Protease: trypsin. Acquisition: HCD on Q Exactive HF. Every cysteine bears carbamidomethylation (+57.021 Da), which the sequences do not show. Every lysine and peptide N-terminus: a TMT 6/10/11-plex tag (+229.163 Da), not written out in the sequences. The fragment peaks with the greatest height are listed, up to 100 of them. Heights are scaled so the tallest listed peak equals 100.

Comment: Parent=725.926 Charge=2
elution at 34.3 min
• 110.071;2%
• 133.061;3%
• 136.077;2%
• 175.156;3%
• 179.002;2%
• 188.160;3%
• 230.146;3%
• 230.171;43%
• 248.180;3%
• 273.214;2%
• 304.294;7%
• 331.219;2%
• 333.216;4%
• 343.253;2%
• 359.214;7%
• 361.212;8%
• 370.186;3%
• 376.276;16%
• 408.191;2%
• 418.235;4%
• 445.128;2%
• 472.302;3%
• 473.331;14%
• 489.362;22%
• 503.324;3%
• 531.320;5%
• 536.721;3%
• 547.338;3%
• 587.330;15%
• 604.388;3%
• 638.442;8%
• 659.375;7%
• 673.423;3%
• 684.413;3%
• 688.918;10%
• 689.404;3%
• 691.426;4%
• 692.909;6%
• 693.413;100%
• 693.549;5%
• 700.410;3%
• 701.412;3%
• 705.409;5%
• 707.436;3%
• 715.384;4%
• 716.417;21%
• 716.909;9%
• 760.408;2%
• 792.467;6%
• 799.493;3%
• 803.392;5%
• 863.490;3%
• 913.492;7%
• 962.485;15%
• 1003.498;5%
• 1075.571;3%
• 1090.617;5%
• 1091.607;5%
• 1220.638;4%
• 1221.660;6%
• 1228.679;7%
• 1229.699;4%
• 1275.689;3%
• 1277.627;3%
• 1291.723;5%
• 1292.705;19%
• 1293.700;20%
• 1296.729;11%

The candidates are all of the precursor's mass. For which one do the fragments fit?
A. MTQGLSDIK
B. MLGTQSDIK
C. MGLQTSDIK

Answer: C (MGLQTSDIK). Matching b and y ions: 9 for A, 10 for B and 12 for C.

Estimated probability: 90%
Peaks accounted for: 230.171 = whole tag, 489.362 = y2, 376.276 = y1, 962.485 = b7, 716.909 = p-H2O++, 361.212 = b1, 659.375 = b4, 792.467 = y5, 531.320 = b3, 1090.617 = y8, 691.426 = y4, 418.235 = b2, 333.216 = a1, 503.324 = a3, 604.388 = y3, 1075.571 = b8